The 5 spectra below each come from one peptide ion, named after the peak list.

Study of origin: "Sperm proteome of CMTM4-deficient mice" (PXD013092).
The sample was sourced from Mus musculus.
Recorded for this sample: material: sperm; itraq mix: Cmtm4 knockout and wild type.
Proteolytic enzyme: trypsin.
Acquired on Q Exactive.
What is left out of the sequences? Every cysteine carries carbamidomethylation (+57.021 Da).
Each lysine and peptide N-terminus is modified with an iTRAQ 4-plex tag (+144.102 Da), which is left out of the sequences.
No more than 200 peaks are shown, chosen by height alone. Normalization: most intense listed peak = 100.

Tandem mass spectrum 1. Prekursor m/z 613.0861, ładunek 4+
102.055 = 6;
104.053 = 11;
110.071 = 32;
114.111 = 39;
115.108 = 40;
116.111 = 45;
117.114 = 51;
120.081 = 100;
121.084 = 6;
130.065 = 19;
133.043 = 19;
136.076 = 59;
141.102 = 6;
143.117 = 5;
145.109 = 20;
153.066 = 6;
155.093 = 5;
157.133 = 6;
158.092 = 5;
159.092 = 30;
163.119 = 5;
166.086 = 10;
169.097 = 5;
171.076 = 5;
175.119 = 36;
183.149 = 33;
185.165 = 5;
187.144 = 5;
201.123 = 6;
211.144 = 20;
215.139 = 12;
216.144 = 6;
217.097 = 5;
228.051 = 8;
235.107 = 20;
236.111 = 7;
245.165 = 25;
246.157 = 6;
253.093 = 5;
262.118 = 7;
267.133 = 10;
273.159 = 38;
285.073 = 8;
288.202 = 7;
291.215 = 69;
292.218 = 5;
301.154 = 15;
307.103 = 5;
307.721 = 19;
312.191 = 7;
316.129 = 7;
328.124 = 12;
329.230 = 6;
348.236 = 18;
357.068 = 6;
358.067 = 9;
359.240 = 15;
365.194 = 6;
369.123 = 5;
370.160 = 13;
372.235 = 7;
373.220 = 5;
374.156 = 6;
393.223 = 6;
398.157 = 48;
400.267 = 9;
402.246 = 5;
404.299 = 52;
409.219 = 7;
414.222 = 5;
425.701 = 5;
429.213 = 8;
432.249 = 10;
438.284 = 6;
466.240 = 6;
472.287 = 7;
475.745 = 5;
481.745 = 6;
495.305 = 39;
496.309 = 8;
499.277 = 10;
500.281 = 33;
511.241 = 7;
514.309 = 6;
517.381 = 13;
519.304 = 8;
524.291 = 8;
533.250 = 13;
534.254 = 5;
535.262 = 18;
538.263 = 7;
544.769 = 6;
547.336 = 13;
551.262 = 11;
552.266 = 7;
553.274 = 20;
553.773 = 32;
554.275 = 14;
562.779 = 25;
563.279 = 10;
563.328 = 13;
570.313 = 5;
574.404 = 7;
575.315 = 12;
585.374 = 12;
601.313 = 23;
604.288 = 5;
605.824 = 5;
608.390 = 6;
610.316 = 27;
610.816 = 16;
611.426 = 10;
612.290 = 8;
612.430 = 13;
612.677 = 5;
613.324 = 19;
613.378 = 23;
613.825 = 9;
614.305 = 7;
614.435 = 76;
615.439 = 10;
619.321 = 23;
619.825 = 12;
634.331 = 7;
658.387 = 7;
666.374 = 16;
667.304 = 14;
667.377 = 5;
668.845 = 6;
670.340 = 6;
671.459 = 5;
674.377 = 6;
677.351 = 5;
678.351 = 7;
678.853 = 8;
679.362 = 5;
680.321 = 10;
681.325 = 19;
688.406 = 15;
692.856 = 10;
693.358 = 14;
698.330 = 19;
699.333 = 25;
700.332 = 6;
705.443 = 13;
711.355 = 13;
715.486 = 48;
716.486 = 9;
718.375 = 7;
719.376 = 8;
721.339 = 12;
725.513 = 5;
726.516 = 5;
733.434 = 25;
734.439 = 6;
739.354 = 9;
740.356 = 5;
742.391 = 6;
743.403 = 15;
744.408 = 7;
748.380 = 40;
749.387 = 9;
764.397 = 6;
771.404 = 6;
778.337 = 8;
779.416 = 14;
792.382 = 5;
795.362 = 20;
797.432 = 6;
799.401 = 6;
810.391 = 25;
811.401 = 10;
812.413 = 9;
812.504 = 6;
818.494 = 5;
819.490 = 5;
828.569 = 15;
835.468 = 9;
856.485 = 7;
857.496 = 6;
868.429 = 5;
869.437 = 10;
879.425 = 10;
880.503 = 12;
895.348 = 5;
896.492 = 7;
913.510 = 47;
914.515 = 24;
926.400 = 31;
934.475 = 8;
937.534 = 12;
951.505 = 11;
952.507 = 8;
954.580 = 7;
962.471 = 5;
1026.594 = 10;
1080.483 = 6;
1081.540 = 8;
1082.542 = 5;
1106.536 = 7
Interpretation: DKETGMSSLFVFNPIFGK - high
Precursor mass error: +2.6 ppm
Explained intensity: 25%
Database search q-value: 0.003
Residues whose order the peaks leave open: D1-M6
Labelled peaks: y1 = 291.215, y2 = 348.236, y3 = 495.305, y4 = 608.390, y5 = 705.443, y6 = 819.490, b6(2+) = 475.745, b8(2+) = 562.779, b9(2+) = 619.321, b10(2+) = 692.856, b11(2+) = 742.391, b8-H2O = 1106.536, b8-H2O(2+) = 553.773, b9-H2O(2+) = 610.316, immonium E = 102.055, immonium M = 104.053, immonium F = 120.081, whole tag = 145.109, reporter ion = 114.111, reporter ion = 115.108, reporter ion = 116.111, reporter ion = 117.114, immonium F M+1 = 121.084, y1 M+1 = 292.218, y3 M+1 = 496.309, b8-H2O(2+) M+1 = 554.275, b8(2+) M+1 = 563.279, b9-H2O(2+) M+1 = 610.816, b9(2+) M+1 = 619.825, b10(2+) M+1 = 693.358

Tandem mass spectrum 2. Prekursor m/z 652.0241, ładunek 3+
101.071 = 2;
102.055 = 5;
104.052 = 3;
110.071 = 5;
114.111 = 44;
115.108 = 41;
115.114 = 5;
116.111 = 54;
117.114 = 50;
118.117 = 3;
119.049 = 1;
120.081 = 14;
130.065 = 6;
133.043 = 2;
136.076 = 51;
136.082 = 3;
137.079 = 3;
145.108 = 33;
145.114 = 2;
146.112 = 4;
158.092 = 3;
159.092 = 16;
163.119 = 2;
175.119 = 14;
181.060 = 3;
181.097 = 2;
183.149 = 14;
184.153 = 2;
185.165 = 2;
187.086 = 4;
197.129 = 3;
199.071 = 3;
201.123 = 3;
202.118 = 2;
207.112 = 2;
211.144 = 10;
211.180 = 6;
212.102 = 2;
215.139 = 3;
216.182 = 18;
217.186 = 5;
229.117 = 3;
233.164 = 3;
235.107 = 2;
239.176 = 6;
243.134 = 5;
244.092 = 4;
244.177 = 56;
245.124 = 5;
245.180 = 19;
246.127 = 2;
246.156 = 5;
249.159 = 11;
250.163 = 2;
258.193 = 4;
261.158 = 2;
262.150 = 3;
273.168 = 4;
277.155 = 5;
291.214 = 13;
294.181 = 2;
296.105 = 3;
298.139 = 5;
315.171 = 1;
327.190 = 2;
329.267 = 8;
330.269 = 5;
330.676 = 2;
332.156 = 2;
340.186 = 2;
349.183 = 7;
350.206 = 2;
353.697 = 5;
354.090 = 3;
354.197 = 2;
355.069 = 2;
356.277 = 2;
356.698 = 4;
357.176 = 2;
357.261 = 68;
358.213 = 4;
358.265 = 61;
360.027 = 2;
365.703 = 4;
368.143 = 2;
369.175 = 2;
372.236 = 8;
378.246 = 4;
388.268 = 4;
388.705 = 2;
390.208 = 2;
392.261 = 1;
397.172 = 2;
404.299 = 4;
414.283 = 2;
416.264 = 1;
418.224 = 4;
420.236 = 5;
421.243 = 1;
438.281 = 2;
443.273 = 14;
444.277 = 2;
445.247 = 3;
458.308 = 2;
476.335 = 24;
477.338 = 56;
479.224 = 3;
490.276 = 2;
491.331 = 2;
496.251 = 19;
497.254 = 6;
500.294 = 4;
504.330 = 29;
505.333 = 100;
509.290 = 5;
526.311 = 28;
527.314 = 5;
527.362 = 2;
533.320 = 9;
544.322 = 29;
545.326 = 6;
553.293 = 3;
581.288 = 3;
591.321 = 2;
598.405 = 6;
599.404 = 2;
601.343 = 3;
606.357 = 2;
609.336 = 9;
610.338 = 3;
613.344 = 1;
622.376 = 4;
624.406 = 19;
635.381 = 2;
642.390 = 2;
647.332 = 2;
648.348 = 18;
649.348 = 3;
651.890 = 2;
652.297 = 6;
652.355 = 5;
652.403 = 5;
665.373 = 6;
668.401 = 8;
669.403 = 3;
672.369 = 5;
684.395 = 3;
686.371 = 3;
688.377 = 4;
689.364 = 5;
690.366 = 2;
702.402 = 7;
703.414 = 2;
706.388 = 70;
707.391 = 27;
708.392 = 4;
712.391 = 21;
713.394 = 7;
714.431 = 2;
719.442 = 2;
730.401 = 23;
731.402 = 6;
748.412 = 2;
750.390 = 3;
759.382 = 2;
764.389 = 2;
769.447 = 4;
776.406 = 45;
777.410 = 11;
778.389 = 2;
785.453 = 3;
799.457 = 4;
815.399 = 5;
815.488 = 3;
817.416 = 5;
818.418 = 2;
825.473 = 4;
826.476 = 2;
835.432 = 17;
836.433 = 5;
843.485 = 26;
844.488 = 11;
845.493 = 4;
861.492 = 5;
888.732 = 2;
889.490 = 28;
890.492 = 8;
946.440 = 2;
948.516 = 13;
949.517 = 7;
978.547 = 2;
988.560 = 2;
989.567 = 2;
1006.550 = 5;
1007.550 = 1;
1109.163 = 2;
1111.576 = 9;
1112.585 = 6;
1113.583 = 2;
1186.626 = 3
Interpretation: VQATWLYLEPIFSSR - very high
Precursor mass error: +1.2 ppm
Explained intensity: 55%
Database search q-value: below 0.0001
Residues whose order the peaks leave open: none
Labelled peaks: y1 = 175.119, y2 = 262.150, y3 = 349.183, y4 = 496.251, y5 = 609.336, y6 = 706.388, y6(2+) = 353.697, y7 = 835.432, y8 = 948.516, y9 = 1111.576, b1 = 244.177, b2 = 372.236, b3 = 443.273, b4 = 544.322, b5 = 730.401, b6 = 843.485, b7 = 1006.550, y1-NH3 = 158.092, y2-NH3 = 245.124, y3-NH3 = 332.156, y4-NH3 = 479.224, y5-H2O = 591.321, y6-H2O = 688.377, y6-NH3 = 689.364, y7-H2O = 817.416, b4-H2O = 526.311, b5-H2O = 712.391, b6-H2O = 825.473, a1 = 216.182, a5 = 702.402, a6 = 815.488, a7 = 978.547, internal-PI-CO = 183.149, internal-FS-CO = 207.112, internal-PI = 211.144, internal-LE-CO = 215.139, internal-IF-CO = 233.164, internal-FS = 235.107, internal-LE = 243.134, internal-LY-CO = 249.159, internal-IF = 261.158, internal-LY = 277.155, internal-LEP = 340.186, internal-PIF = 358.213, internal-PIFS = 445.247, immonium Q = 101.071, immonium E = 102.055, immonium F = 120.081, immonium Y = 136.076, immonium W = 159.092, whole tag = 145.108, reporter ion = 114.111, reporter ion = 115.108, reporter ion = 115.114, reporter ion = 116.111, reporter ion = 117.114, reporter ion M+1 = 118.117, immonium Y M+1 = 137.079, whole tag M+1 = 146.112, internal-PI-CO M+1 = 184.153, a1 M+1 = 217.186, b1 M+1 = 245.180, y2-NH3 M+1 = 246.127, internal-LY-CO M+1 = 250.163, y6(2+) M+1 = 354.197, b3 M+1 = 444.277, y4 M+1 = 497.254, b4-H2O M+1 = 527.314, b4 M+1 = 545.326, y5 M+1 = 610.338, y6-NH3 M+1 = 690.366, y6 M+1 = 707.391, y6 M+2 = 708.392, b5-H2O M+1 = 713.394, b5 M+1 = 731.402, y7-H2O M+1 = 818.418, b6-H2O M+1 = 826.476, y7 M+1 = 836.433, b6 M+1 = 844.488, b6 M+2 = 845.493, y8 M+1 = 949.517, b7 M+1 = 1007.550, y9 M+1 = 1112.585, y9 M+2 = 1113.583

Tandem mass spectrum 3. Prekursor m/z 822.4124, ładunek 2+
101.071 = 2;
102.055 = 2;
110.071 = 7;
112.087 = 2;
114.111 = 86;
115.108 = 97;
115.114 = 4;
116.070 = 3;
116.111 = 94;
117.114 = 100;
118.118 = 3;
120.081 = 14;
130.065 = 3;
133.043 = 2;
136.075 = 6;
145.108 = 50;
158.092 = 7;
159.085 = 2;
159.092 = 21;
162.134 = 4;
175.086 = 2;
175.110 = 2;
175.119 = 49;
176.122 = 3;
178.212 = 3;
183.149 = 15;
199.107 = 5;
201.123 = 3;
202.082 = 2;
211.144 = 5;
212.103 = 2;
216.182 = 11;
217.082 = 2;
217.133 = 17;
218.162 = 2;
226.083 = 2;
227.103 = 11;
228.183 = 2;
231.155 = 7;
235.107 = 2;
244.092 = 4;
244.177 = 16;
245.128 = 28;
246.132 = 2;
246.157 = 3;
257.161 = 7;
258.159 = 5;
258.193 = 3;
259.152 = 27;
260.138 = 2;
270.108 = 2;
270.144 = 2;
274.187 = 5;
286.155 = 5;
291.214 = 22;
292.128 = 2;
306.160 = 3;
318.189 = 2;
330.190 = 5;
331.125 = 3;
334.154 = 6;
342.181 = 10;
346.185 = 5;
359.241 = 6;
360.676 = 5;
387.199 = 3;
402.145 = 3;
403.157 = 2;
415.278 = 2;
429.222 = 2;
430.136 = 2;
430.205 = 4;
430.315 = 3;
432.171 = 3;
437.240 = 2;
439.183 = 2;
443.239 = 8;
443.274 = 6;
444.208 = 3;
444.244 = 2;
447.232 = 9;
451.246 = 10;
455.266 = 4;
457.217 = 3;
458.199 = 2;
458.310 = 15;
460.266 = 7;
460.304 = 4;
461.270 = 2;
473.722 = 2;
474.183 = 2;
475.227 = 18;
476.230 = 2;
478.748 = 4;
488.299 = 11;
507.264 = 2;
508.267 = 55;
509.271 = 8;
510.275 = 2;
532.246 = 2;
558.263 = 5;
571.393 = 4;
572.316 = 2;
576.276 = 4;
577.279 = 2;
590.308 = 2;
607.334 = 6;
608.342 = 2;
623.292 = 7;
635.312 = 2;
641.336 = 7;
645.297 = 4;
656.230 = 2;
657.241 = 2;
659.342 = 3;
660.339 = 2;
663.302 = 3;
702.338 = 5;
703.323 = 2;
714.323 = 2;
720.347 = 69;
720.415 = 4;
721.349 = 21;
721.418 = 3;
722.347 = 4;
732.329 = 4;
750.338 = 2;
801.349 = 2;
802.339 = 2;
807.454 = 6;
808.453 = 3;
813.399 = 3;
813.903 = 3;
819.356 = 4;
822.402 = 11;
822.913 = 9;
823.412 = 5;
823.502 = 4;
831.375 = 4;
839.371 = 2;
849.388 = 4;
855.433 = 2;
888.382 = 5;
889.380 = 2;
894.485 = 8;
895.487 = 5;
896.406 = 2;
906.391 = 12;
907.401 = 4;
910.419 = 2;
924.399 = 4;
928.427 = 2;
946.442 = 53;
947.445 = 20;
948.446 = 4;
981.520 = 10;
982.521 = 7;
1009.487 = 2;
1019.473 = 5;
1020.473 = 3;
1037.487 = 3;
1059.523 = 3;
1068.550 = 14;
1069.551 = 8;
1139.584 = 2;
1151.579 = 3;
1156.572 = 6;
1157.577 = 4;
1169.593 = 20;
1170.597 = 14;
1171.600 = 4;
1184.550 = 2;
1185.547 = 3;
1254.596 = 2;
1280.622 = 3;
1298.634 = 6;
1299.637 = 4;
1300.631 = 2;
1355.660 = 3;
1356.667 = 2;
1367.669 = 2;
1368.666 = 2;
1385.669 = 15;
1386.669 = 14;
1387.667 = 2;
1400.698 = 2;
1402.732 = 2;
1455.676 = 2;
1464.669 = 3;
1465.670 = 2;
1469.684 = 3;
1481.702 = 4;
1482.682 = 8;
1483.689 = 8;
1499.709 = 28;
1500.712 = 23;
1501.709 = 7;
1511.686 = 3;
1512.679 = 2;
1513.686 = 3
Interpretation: NSETSSSSLFWVR - very high
Precursor mass error: +1.8 ppm
Explained intensity: 53%
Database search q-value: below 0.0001
Residues whose order the peaks leave open: none
Labelled peaks: y1 = 175.119, y2 = 274.187, y3 = 460.266, y4 = 607.334, y5 = 720.415, y6 = 807.454, y7 = 894.485, y8 = 981.520, y9 = 1068.550, y10 = 1169.593, y11 = 1298.634, y12 = 1385.669, b1 = 259.152, b2 = 346.185, b3 = 475.227, b4 = 576.276, b5 = 663.302, b6 = 750.338, b8 = 924.399, b9 = 1037.487, b10 = 1184.550, b12 = 1469.684, y1-NH3 = 158.092, y2-NH3 = 257.161, y3-NH3 = 443.239, y4-NH3 = 590.308, y10-H2O = 1151.579, y11-H2O = 1280.622, y12-H2O = 1367.669, b3-H2O = 457.217, b3-NH3 = 458.199, b4-H2O = 558.263, b5-H2O = 645.297, b6-H2O = 732.329, b7-H2O = 819.356, b8-H2O = 906.391, b9-H2O = 1019.473, a1 = 231.155, a2 = 318.189, a3 = 447.232, a5 = 635.312, a6 = 722.347, a8 = 896.406, a9 = 1009.487, precursor-H2O(2+) = 813.399, immonium E = 102.055, immonium R-NH3 = 112.087, immonium F = 120.081, immonium W = 159.092, whole tag = 145.108, reporter ion = 114.111, reporter ion = 115.108, reporter ion = 115.114, reporter ion = 116.111, reporter ion = 117.114, reporter ion M+1 = 118.118, y1 M+1 = 176.122, y3-NH3 M+1 = 444.244, y3 M+1 = 461.270, b3 M+1 = 476.230, b4 M+1 = 577.279, y4 M+1 = 608.342, y5 M+1 = 721.418, y6 M+1 = 808.453, precursor-H2O(2+) M+1 = 813.903, y7 M+1 = 895.487, b8-H2O M+1 = 907.401, y8 M+1 = 982.521, b9-H2O M+1 = 1020.473, y9 M+1 = 1069.551, y10 M+1 = 1170.597, y10 M+2 = 1171.600, b10 M+1 = 1185.547, y11 M+1 = 1299.637, y11 M+2 = 1300.631, y12-H2O M+1 = 1368.666, y12 M+1 = 1386.669, y12 M+2 = 1387.667

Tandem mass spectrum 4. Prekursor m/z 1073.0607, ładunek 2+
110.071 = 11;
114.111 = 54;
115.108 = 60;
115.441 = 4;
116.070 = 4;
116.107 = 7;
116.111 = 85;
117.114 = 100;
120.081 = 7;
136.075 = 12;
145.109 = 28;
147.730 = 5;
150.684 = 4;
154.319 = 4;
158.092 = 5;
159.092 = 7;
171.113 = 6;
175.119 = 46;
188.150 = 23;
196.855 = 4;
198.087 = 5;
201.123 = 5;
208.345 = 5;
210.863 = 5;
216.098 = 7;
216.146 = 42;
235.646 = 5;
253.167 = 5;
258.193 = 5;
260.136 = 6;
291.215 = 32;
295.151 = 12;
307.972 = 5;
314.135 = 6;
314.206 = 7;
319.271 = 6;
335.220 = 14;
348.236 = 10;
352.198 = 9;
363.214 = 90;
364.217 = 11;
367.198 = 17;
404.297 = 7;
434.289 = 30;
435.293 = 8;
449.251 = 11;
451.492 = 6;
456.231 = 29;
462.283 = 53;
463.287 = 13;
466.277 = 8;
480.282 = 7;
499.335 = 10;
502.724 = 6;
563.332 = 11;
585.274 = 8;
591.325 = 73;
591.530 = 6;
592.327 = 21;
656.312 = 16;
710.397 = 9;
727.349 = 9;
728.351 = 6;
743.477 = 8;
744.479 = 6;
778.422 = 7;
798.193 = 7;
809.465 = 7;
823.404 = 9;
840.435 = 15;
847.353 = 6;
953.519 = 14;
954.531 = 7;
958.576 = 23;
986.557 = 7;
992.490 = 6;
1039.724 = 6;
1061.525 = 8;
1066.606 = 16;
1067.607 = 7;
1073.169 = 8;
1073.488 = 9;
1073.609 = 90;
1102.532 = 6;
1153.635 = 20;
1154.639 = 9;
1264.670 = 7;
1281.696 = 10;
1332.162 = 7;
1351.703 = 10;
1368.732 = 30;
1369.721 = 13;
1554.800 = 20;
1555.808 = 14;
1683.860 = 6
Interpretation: AFVEWSQSLLLAAEGSHR - very high
Precursor mass error: -3.2 ppm
Explained intensity: 71%
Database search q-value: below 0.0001
Residues whose order the peaks leave open: G15-H17
Labelled peaks: y1 = 175.119, y4 = 456.231, y5 = 585.274, y6 = 656.312, y7 = 727.349, y8 = 840.435, y9 = 953.519, y10 = 1066.606, y11 = 1153.635, y12 = 1281.696, y13 = 1368.732, y14 = 1554.800, y15 = 1683.860, b1 = 216.146, b2 = 363.214, b3 = 462.283, b4 = 591.325, b7 = 992.490, y1-NH3 = 158.092, y2-NH3 = 295.151, y8-NH3 = 823.404, y12-NH3 = 1264.670, y13-NH3 = 1351.703, b8-H2O = 1061.525, a1 = 188.150, a2 = 335.220, a3 = 434.289, a4 = 563.332, internal-SQ-H2O = 198.087, internal-SL = 201.123, internal-SQ = 216.098, internal-SLL = 314.206, immonium H = 110.071, immonium F = 120.081, immonium W = 159.092, whole tag = 145.109, reporter ion = 114.111, reporter ion = 115.108, reporter ion = 116.107, reporter ion = 116.111, reporter ion = 117.114, b2 M+1 = 364.217, a3 M+1 = 435.293, b3 M+1 = 463.287, b4 M+1 = 592.327, y7 M+1 = 728.351, y10 M+1 = 1067.607, y11 M+1 = 1154.639, y14 M+1 = 1555.808

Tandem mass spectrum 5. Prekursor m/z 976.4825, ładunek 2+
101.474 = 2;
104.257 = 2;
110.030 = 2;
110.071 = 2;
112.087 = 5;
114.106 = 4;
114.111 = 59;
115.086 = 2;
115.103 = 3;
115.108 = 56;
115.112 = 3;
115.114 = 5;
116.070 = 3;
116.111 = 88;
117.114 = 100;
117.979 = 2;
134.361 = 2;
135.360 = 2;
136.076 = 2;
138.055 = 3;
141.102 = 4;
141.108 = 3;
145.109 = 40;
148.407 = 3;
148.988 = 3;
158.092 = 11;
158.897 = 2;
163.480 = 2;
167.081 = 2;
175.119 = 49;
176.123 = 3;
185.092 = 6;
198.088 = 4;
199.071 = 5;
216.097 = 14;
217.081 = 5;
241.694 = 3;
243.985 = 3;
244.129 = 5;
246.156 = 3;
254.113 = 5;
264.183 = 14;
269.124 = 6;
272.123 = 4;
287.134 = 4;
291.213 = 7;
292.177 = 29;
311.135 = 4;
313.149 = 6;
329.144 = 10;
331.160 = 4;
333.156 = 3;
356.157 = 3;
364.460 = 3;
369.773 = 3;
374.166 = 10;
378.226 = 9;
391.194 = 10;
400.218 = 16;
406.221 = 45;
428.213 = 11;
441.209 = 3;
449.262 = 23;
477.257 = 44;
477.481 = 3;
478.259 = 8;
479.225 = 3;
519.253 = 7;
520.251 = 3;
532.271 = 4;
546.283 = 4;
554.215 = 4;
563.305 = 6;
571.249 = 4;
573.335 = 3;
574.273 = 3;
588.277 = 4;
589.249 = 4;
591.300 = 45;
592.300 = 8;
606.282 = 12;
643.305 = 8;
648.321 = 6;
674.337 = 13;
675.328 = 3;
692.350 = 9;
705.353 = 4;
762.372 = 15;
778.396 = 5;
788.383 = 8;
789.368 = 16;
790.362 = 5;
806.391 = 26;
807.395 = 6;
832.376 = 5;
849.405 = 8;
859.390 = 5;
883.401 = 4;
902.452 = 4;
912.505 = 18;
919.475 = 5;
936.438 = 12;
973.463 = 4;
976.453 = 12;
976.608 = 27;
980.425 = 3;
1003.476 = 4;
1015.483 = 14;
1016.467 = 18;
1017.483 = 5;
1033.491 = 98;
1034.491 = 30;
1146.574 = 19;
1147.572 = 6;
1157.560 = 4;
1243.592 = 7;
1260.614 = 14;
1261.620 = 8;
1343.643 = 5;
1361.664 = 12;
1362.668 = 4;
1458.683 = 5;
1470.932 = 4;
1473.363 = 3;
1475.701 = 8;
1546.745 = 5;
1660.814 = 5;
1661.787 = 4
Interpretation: FNANTNLPSSGVSQSER - very high
Precursor mass error: -0.7 ppm
Explained intensity: 82%
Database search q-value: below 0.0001
Residues whose order the peaks leave open: S15-E16
Labelled peaks: y1 = 175.119, y3 = 391.194, y4 = 519.253, y5 = 606.282, y6 = 705.353, y7 = 762.372, y8 = 849.405, y9 = 936.438, y10 = 1033.491, y11 = 1146.574, y12 = 1260.614, y13 = 1361.664, y14 = 1475.701, y15 = 1546.745, b1 = 292.177, b2 = 406.221, b3 = 477.257, b4 = 591.300, b5 = 692.350, b6 = 806.391, b7 = 919.475, y1-NH3 = 158.092, y2-NH3 = 287.134, y3-NH3 = 374.166, y5-H2O = 588.277, y8-NH3 = 832.376, y10-H2O = 1015.483, y10-NH3 = 1016.467, y12-NH3 = 1243.592, y13-H2O = 1343.643, y14-NH3 = 1458.683, b4-NH3 = 574.273, b5-H2O = 674.337, b5-NH3 = 675.328, b6-H2O = 788.383, b6-NH3 = 789.368, b7-NH3 = 902.452, a1 = 264.183, a2 = 378.226, a3 = 449.262, a4 = 563.305, a6 = 778.396, internal-PS-H2O = 167.081, internal-PS = 185.092, internal-NT-H2O = 198.088, internal-SE-H2O = 199.071, internal-NT = 216.097, internal-SE = 217.081, internal-SGV = 244.129, internal-PSS-H2O = 254.113, internal-PSS = 272.123, internal-PSSG = 329.144, internal-SSGV = 331.160, internal-PSSGV = 428.213, immonium R-NH3 = 112.087, whole tag = 145.109, reporter ion = 114.106, reporter ion = 114.111, reporter ion = 115.103, reporter ion = 115.108, reporter ion = 115.112, reporter ion = 115.114, reporter ion = 116.111, reporter ion = 117.114, y1 M+1 = 176.123, b3 M+1 = 478.259, b4 M+1 = 592.300, b6 M+1 = 807.395, y10 M+1 = 1034.491, y11 M+1 = 1147.572, y12 M+1 = 1261.620, y13 M+1 = 1362.668